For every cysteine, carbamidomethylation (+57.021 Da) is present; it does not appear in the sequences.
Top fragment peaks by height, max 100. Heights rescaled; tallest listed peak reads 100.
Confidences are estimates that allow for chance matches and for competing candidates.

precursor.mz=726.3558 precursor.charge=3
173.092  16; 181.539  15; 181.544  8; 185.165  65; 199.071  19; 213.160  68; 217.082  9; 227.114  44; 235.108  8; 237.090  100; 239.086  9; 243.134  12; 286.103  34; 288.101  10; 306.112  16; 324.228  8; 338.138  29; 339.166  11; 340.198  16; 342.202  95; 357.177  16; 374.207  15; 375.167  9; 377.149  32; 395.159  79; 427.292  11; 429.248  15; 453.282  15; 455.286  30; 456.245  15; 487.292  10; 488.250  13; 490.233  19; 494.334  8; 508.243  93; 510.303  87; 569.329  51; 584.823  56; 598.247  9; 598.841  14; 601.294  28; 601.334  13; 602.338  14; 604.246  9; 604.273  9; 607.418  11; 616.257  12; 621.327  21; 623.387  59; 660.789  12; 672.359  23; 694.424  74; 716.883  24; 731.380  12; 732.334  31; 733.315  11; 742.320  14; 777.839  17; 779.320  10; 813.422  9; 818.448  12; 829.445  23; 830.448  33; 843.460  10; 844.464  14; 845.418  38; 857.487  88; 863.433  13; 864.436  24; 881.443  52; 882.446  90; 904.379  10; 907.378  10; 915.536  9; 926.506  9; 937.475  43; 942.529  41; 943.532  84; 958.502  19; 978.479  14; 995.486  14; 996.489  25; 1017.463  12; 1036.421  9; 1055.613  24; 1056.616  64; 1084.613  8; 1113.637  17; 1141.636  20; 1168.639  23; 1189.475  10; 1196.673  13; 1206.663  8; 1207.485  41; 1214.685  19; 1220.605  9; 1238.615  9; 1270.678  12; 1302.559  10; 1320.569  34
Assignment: DTSPGSAYQEGGGLYALGLIHA
Match probability: 99%
Error: +0.9 ppm; Cleavages seen: 15 of 21; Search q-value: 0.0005; Organism: Homo sapiens; Observed mass: 2176.046 Da; Peptide ends: one end was not made by the enzyme
Peak identities: b2-H2O (199.071); b2 (217.082); y2 (227.114); b3-H2O (286.103); y3 (340.198); y8++ (429.248); y4 (453.282); y5 (510.303); b7-H2O (598.247); int. PGSAYQ (604.273); b7 (616.257); y6 (623.387); y7 (694.424); b8 (779.320); y8 (857.487); b9 (907.378); y19++ (937.475); b10 (1036.421); y11 (1084.613); y12 (1141.636); b13-H2O (1189.475); b13 (1207.485); y13 (1270.678); b14-H2O (1302.559); b14 (1320.569)

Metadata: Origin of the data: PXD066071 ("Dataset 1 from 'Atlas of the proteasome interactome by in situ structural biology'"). Taxonomy: Homo sapiens. Recorded for this sample: treatment: in situ SDA crosslinking with UV; fraction: SEC fraction 7. The protease here was trypsin. Measurements were performed with Orbitrap Eclipse as the instrument.